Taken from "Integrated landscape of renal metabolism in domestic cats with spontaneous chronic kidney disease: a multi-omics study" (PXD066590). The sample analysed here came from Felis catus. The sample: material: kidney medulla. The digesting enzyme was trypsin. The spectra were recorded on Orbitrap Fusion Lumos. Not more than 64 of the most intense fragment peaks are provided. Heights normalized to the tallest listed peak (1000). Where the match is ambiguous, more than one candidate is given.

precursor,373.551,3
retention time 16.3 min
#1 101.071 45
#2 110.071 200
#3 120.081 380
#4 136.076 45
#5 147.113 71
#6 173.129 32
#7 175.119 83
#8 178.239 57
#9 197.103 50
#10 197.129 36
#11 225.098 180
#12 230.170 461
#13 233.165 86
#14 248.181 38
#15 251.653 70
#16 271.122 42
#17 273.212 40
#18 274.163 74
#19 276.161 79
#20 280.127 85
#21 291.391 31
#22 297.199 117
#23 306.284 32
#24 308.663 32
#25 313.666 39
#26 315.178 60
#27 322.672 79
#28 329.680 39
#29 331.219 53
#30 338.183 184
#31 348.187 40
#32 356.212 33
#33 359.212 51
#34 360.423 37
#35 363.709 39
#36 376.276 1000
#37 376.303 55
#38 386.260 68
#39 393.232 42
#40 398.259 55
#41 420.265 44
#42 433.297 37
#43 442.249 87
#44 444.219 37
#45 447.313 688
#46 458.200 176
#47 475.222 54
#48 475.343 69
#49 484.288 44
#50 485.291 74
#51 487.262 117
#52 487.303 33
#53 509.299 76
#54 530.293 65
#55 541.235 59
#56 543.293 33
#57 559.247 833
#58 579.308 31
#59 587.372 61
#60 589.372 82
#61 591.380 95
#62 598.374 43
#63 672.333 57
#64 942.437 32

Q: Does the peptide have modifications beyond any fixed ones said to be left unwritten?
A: Yes; a TMT 6/10/11-plex tag on K8.

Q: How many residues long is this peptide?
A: Peptide length = 8 residues.

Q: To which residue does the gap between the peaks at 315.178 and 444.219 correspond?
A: gap=129.041; residue=glutamate (E); residue mass=129.043

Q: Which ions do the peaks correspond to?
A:
  376.276 y_1
  447.313 y_2
  509.299 y_7^2+
  315.178 b_3
  444.219 b_4
  559.247 b_5
  280.127 b_5^2+
  672.333 b_6
  541.235 b_5-H2O
  271.122 b_5-H2O^2+
  458.200 int. GRED
  230.170 tag ion

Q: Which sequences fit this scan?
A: TGREDIAK(+229.16)
Certainty: 99%
Also possible: -